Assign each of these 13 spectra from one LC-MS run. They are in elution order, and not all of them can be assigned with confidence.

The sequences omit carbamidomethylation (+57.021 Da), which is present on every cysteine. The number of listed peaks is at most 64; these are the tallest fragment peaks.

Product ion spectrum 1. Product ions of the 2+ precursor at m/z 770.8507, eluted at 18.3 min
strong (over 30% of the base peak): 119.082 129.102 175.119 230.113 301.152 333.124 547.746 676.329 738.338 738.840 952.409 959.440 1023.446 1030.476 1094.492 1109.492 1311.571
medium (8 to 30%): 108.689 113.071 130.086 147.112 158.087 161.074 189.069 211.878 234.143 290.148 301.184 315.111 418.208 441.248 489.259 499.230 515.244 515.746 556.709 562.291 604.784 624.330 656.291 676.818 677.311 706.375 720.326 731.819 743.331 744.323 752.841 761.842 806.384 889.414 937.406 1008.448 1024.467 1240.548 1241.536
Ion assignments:
m/z 161.074: a(2)
m/z 175.119: y(1)
m/z 189.069: b(2)
m/z 290.148: y(2)
m/z 315.111: b(4)-H2O
m/z 333.124: b(4)
m/z 499.230: b(6)-H2O
m/z 515.746: y(10)-CH4SO^2
m/z 547.746: y(10)^2
m/z 562.291: y(5)
m/z 676.329: y(6)
m/z 761.842: precursor-NH3^2
m/z 952.409: y(8)
m/z 1023.446: y(9)
m/z 1094.492: y(10)
Best hit: GMGSIAAM[Oxidation]ENGSKDR via the M+1 peak [confident, 99%]
Formula: C59H102N20O24S2; Backbone bonds with an ion: 9 of 14; Neutral mass: 1539.687 Da (M+1 peak); Stretches of unproven order: G1-M2, G3-S4, M8-E9, G11-K13

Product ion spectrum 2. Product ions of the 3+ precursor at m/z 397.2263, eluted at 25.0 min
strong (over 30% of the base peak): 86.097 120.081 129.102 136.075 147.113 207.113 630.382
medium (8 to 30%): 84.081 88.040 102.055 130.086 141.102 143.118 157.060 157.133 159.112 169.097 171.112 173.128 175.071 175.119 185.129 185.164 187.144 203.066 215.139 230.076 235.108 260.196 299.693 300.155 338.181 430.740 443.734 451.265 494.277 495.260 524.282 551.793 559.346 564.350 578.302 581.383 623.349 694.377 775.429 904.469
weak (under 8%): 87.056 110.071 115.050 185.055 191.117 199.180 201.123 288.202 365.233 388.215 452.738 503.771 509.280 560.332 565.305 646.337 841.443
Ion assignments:
m/z 84.081: Imm-K-NH3
m/z 86.097: Imm-L/I
m/z 102.055: Imm-E
m/z 143.118: a(2)
m/z 171.112: b(2)
m/z 175.119: y(1)
m/z 388.215: y(6)^2
m/z 443.734: y(7)-H2O^2
m/z 452.738: y(7)^2
m/z 509.280: y(8)^2
m/z 775.429: y(6)
m/z 904.469: y(7)
Best hit: VAIETEELKR via the M+2 peak [possible, 40%]
Neutral mass: 1188.657 Da (M+2 peak)

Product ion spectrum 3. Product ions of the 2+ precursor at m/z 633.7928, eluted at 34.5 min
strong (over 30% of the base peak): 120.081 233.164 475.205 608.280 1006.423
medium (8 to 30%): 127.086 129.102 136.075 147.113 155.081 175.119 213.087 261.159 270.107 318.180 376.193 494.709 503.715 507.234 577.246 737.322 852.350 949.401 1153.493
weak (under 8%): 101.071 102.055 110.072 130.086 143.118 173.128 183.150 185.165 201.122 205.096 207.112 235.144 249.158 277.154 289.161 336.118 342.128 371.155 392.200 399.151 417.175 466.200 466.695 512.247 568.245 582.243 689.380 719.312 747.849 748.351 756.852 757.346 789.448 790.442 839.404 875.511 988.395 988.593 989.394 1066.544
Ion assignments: no assignments
Best hit: no peptide assigned
Neutral mass: 1265.571 Da

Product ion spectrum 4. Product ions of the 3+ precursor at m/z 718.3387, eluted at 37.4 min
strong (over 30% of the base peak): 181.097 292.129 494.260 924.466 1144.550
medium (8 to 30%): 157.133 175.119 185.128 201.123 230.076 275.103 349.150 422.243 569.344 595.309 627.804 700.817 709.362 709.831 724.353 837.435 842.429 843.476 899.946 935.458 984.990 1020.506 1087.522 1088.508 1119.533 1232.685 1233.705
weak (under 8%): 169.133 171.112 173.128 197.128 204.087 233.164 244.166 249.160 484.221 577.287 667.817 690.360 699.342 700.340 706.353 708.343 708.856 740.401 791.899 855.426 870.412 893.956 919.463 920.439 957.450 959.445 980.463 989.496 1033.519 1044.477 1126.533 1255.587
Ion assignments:
m/z 230.076: b(2)
m/z 577.287: y(5)
m/z 690.360: y(6)
m/z 919.463: y(8)
m/z 1033.519: y(9)
Best hit: DNAAQKTEDFNTQLN[Deamidated]DSLK [possible, 40%]
Neutral mass: 2151.994 Da

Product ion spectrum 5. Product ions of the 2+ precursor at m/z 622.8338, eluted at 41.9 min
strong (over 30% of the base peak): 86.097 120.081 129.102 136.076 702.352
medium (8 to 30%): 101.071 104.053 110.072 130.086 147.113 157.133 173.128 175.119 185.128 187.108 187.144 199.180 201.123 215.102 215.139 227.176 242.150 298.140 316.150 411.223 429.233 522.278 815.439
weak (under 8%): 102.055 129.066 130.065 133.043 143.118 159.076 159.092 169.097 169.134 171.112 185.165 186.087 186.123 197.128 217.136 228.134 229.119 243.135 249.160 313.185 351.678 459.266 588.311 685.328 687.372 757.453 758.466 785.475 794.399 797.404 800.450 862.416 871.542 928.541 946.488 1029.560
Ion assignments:
m/z 86.097: Imm-L/I
m/z 101.071: int GA-CO
m/z 129.066: int GA
m/z 173.128: int VT-CO
m/z 175.119: y(1)
m/z 187.108: a(2)
m/z 187.144: int TL-CO
m/z 197.128: int TL-H2O
m/z 199.180: int LL-CO
m/z 201.123: int VT
m/z 215.102: b(2)
m/z 215.139: int TL
m/z 227.176: int LL
m/z 298.140: b(3)-H2O
m/z 316.150: b(3)
m/z 351.678: y(7)^2
m/z 411.223: b(4)-H2O
m/z 429.233: b(4)
m/z 685.328: y(7)-NH3
m/z 702.352: y(7)
m/z 815.439: y(8)
m/z 1029.560: y(10)
Best hit: DVTLLPNTSGAR via the M+1 peak [likely, 70%]
Neutral mass: 1243.653 Da (M+1 peak)

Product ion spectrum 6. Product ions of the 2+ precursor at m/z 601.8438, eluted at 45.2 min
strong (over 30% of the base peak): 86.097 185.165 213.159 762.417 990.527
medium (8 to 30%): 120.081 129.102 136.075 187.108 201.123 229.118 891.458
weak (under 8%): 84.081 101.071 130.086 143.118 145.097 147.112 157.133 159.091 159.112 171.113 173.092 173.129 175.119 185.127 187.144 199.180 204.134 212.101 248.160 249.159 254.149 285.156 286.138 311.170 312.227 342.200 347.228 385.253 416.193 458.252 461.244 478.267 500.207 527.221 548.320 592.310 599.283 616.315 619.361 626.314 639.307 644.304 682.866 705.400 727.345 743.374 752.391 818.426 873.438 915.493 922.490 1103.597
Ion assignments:
m/z 84.081: Imm-K-NH3
m/z 86.097: Imm-L/I
m/z 129.102: y(1)-H2O
m/z 130.086: y(1)-NH3
m/z 143.118: int GI-CO
m/z 147.112: y(1)
m/z 171.113: int GI
m/z 173.129: int VT-CO
m/z 185.165: a(2)
m/z 201.123: int VT
m/z 213.159: b(2)
m/z 229.118: int VE
m/z 248.160: y(2)
m/z 285.156: int GIN
m/z 286.138: int VEG
m/z 312.227: b(3)
m/z 342.200: int IVE
m/z 347.228: y(3)
m/z 416.193: int GINM
m/z 461.244: y(4)-NH3
m/z 478.267: y(4)
m/z 592.310: y(5)
m/z 705.400: y(6)
m/z 762.417: y(7)
m/z 891.458: y(8)
m/z 990.527: y(9)
Best hit: VIVEGINMVTK [confident, 99%]
Formula: C53H95N13O16S; Error: -0.8 ppm; Backbone bonds with an ion: 9 of 10; Neutral mass: 1201.673 Da; Stretches of unproven order: V1-I2

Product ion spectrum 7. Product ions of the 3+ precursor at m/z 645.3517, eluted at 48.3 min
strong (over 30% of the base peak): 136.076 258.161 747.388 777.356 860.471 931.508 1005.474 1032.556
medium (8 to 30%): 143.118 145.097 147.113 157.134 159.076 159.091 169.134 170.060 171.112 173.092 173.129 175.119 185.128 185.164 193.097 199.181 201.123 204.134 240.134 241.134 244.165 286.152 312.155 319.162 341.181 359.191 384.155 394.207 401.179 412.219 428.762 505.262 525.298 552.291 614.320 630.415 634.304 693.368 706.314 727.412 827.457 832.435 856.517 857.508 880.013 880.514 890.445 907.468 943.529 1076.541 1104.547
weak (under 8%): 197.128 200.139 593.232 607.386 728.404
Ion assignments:
m/z 136.076: Imm-Y
m/z 143.118: a(2)
m/z 147.113: y(1)
m/z 171.112: b(2)
m/z 428.762: y(8)^2
m/z 614.320: b(6)
m/z 630.415: y(6)
m/z 727.412: b(7)
m/z 856.517: y(8)
m/z 1076.541: b(10)
Best hit: AVDRATLYDAPEAISLVK via the M+2 peak [possible, 55%]
Neutral mass: 1933.033 Da (M+2 peak)

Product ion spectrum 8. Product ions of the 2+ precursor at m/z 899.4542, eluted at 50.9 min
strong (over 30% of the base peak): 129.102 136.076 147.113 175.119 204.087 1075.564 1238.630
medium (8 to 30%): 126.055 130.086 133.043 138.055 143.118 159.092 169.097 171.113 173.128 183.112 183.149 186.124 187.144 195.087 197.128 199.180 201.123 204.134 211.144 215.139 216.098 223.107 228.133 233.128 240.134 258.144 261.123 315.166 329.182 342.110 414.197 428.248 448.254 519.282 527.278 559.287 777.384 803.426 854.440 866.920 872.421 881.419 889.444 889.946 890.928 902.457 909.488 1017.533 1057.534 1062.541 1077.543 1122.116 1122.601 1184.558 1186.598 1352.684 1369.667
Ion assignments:
m/z 129.102: y(1)-H2O
m/z 130.086: y(1)-NH3
m/z 136.076: Imm-Y
m/z 143.118: a(2)
m/z 147.113: y(1)
m/z 171.113: b(2)
m/z 186.124: y(2)-H2O
m/z 204.134: y(2)
m/z 240.134: b(3)-H2O
m/z 258.144: b(3)
m/z 315.166: b(4)
m/z 428.248: b(5)
m/z 519.282: y(5)
m/z 559.287: b(6)
m/z 854.440: y(17)-H2O^2
m/z 889.946: precursor-H2O^2
m/z 1075.564: y(11)
m/z 1238.630: y(12)
m/z 1369.667: y(13)
Best hit: AVSGLMYPTSGTISIDGK via the M+1 peak [confident, 99%]
Formula: C78H129N19O27S; Backbone bonds with an ion: 9 of 17; Neutral mass: 1796.894 Da (M+1 peak); Stretches of unproven order: A1-V2, P8-I13, S14-D16

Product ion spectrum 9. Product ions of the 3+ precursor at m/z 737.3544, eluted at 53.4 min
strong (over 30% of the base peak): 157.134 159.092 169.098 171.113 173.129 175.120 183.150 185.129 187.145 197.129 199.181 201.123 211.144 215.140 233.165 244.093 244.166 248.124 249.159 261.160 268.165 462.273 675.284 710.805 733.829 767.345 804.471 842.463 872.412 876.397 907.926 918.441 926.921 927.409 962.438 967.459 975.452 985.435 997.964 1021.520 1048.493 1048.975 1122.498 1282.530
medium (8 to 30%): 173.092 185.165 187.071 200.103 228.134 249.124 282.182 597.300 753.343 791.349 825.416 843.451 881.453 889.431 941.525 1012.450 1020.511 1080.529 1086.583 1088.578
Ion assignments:
m/z 175.120: y(1)
m/z 187.145: a(2)
m/z 197.129: b(2)-H2O
m/z 215.140: b(2)
m/z 268.165: b(3)-H2O
m/z 597.300: y(5)
m/z 733.829: y(12)^2
m/z 791.349: y(13)^2
m/z 825.416: y(7)
m/z 876.397: y(15)^2
m/z 926.921: y(16)^2
m/z 962.438: y(17)^2
m/z 985.435: y(8)
m/z 997.964: y(18)^2
m/z 1048.493: y(19)^2
m/z 1122.498: y(9)
m/z 1282.530: y(10)
Best hit: ITAATGLDALCHCVEAYTSR via the M+1 peak [confident, 99%]
Formula: C92H149N27O32S2; Backbone bonds with an ion: 13 of 19; Neutral mass: 2209.041 Da (M+1 peak); Stretches of unproven order: G6-L7, A9-L10, V14-E15, A16-S19

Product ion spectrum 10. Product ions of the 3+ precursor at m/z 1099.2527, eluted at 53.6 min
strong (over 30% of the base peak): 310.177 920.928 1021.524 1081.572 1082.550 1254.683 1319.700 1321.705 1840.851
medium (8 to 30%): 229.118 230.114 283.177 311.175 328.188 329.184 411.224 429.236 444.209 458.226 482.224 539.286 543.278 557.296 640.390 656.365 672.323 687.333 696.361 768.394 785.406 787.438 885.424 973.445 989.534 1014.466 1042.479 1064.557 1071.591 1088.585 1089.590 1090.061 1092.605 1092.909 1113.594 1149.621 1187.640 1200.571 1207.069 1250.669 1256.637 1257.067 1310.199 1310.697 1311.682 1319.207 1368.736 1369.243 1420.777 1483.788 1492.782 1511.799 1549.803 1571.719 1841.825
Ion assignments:
m/z 229.118: b(2)
m/z 230.114: int TQ
m/z 283.177: int PGK
m/z 310.177: y(2)
m/z 311.175: int VTQ-H2O
m/z 328.188: b(3)
m/z 329.184: int VTQ
m/z 411.224: b(4)-H2O
m/z 429.236: b(4)
m/z 444.209: int DVTQ
m/z 458.226: int TQVE
m/z 482.224: y(4)
m/z 539.286: b(5)-H2O
m/z 557.296: b(5)
m/z 656.365: b(6)
m/z 696.361: y(6)
m/z 785.406: b(7)
m/z 1021.524: y(9)
m/z 1113.594: y(20)^2
m/z 1149.621: y(10)
m/z 1250.669: y(11)
m/z 1254.683: y(23)^2
m/z 1310.199: y(24)-H2O^2
m/z 1310.697: y(24)-NH3^2
m/z 1319.207: y(24)^2
m/z 1319.700: y(24)^2 M+1
m/z 1321.705: y(12)
m/z 1368.736: y(25)^2
m/z 1369.243: y(25)^2 M+1
m/z 1420.777: y(13)
m/z 1483.788: b(28)-NH3^2
Best hit: IDVTQVEPGKPFIFTAEVATKPEVTLGDYK via the M+3 peak [confident, 99%]
Formula: C152H238N34O47; Backbone bonds with an ion: 15 of 29; Neutral mass: 3294.736 Da (M+3 peak); Stretches of unproven order: I1-D2, P8-K10, P11-E17, P22-V24, T25-L26, G27-D28, Y29-K30

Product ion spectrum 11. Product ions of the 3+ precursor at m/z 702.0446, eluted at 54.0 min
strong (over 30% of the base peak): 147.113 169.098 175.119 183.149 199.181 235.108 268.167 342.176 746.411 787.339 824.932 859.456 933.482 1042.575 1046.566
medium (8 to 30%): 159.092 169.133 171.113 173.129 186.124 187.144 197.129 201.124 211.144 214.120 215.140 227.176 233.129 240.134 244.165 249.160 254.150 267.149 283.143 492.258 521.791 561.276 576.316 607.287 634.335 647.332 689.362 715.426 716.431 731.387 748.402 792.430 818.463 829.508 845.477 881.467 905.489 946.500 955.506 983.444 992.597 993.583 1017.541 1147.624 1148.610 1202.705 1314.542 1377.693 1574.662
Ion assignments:
m/z 175.119: y(1)
m/z 186.124: a(2)
m/z 214.120: b(2)
m/z 342.176: b(3)
m/z 634.335: y(5)
m/z 689.362: y(12)^2
m/z 818.463: y(7)
m/z 824.932: y(15)^2
m/z 881.467: y(16)^2
m/z 933.482: y(8)
m/z 1046.566: y(9)
m/z 1147.624: y(10)
m/z 1377.693: y(12)
Best hit: VNQIGTITETLDAIEMAKR via the M+1 peak [confident, 99%]
Formula: C89H155N25O31S; Backbone bonds with an ion: 10 of 18; Neutral mass: 2103.112 Da (M+1 peak); Stretches of unproven order: V1-N2, G5-I7, T8-E9, A13-I14, E15-K18

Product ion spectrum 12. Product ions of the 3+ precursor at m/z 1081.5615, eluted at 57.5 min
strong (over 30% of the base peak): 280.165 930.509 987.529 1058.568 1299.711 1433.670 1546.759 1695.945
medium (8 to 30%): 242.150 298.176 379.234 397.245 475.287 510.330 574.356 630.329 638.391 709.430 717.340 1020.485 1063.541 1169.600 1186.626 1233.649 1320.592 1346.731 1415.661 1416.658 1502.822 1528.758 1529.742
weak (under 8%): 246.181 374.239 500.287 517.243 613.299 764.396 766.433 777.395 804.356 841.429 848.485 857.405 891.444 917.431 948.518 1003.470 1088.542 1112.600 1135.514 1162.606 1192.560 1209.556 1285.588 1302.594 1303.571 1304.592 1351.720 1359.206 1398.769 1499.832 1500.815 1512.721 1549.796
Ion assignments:
m/z 242.150: int QI
m/z 246.181: y(2)
m/z 280.165: int PVT-H2O
m/z 298.176: int PVT
m/z 374.239: y(3)
m/z 397.245: int PVTV
m/z 475.287: y(4)
m/z 510.330: int PVTVL
m/z 517.243: b(5)
m/z 574.356: y(5)
m/z 613.299: b(6)-NH3
m/z 630.329: b(6)
m/z 638.391: int PVTVLQ
m/z 777.395: b(7)
m/z 848.485: y(16)^2
m/z 891.444: b(8)
m/z 930.509: y(8)
m/z 987.529: y(9)
m/z 1020.485: b(9)
m/z 1058.568: y(10)
m/z 1135.514: b(10)
m/z 1169.600: y(11)-NH3
m/z 1186.626: y(11)
m/z 1299.711: y(12)
m/z 1302.594: b(12)-H2O
m/z 1303.571: b(12)-NH3
m/z 1320.592: b(12)
m/z 1398.769: y(13)
m/z 1415.661: b(13)-H2O
m/z 1416.658: b(13)-NH3
m/z 1433.670: b(13)
m/z 1499.832: y(14)
m/z 1528.758: b(14)-H2O
m/z 1529.742: b(14)-NH3
m/z 1546.759: b(14)
m/z 1695.945: y(16)
Best hit: VGMTQIFNEDGQLIPVTVLQAGPCVVTQVK via the M+1 peak [probable, 90%]
Formula: C143H237N37O44S2; Backbone bonds with an ion: 20 of 29; Neutral mass: 3241.663 Da (M+1 peak); Stretches of unproven order: V1-Q5, G11-Q12, P15-V16, P23-V25, V29-K30

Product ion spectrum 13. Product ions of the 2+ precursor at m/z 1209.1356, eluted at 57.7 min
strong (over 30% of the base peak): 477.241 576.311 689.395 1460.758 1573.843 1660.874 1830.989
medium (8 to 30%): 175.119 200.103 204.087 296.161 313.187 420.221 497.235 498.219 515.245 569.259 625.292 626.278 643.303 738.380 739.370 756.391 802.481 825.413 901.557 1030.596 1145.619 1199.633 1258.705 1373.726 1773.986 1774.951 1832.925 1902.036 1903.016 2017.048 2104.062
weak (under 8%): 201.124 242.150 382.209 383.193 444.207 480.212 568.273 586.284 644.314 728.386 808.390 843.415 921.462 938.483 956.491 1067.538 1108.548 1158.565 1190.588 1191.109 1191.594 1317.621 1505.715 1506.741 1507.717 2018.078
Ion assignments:
m/z 175.119: y(1)
m/z 200.103: b(2)
m/z 201.124: int LS
m/z 242.150: int AGL
m/z 296.161: b(3)-NH3
m/z 313.187: b(3)
m/z 382.209: b(4)-H2O
m/z 383.193: b(4)-NH3
m/z 420.221: y(4)
m/z 477.241: y(5)
m/z 497.235: b(5)-H2O
m/z 498.219: b(5)-NH3
m/z 515.245: b(5)
m/z 568.273: b(6)-H2O
m/z 569.259: b(6)-NH3
m/z 576.311: y(6)
m/z 586.284: b(6)
m/z 625.292: b(7)-H2O
m/z 626.278: b(7)-NH3
m/z 643.303: b(7)
m/z 689.395: y(7)
m/z 738.380: b(8)-H2O
m/z 739.370: b(8)-NH3
m/z 756.391: b(8)
m/z 802.481: y(8)
m/z 825.413: b(9)-H2O
m/z 843.415: b(9)
m/z 901.557: y(9)
m/z 1030.596: y(10)
m/z 1145.619: y(11)
m/z 1158.565: b(12)
m/z 1199.633: precursor-H2O^2
m/z 1258.705: y(12)
m/z 1373.726: y(13)
m/z 1460.758: y(14)
m/z 1573.843: y(15)
m/z 1660.874: y(16)
m/z 1830.989: y(18)
m/z 1902.036: y(19)
m/z 2017.048: y(20)
m/z 2104.062: y(21)
Best hit: QALSDAGLSLSDIDEVILVGGSTR via the M+1 peak [confident, 99%]
Formula: C102H174N28O39; Backbone bonds with an ion: 20 of 23; Neutral mass: 2416.257 Da (M+1 peak); Stretches of unproven order: Q1-A2, G21-T23

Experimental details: The proteins had been digested by trypsin.